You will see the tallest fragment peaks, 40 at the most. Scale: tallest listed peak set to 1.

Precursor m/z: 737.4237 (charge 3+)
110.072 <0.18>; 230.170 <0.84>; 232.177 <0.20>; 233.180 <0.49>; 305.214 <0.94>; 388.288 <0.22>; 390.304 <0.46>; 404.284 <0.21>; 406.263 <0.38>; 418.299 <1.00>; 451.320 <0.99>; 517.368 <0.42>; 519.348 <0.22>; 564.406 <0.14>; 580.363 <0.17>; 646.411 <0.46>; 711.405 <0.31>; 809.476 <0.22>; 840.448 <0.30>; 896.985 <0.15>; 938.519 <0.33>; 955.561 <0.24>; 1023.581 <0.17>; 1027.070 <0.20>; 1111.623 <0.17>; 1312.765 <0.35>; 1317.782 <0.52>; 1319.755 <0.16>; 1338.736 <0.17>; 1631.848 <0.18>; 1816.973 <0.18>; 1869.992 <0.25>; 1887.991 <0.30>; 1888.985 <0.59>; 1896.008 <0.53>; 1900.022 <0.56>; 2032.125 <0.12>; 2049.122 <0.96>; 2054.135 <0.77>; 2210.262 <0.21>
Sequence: (+304.21)-IVEYEK(+304.21)EMEK(+304.21)
Match probability: 99%
Modifications: a TMTpro tag on the N-terminus, a TMTpro tag on K6 and a TMTpro tag on K10; Calculated monoisotopic mass: 2209.2486 Da; Mass error: +0.3 ppm; Share of listed intensity explained: 39%; Cleavages seen: 9 of 9; From protein: ATP synthase peripheral stalk subunit d, mitochondrial (ATP5PD, O75947); Taxon: Homo sapiens; Order not fixed by the main ion series: none
Ions assigned: 451.32 y1, 580.36 y2, 711.41 y3, 840.45 y4, 896.99 y9²⁺, 418.30 b1, 517.37 b2, 646.41 b3, 809.48 b4, 938.52 b5, 390.30 a1, 2210.26 prec, 305.21 whole tag

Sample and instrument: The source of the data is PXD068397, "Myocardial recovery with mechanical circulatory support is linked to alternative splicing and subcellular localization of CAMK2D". Sample source (organism): Homo sapiens. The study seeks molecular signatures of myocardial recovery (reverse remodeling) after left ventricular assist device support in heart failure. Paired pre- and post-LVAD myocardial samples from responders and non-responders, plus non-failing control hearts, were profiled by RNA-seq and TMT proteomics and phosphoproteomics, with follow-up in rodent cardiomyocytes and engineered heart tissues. Digestion of the proteins employed trypsin. Run on Q Exactive HF-X. Charge deconvolution was applied to those fragments whose charge was readable.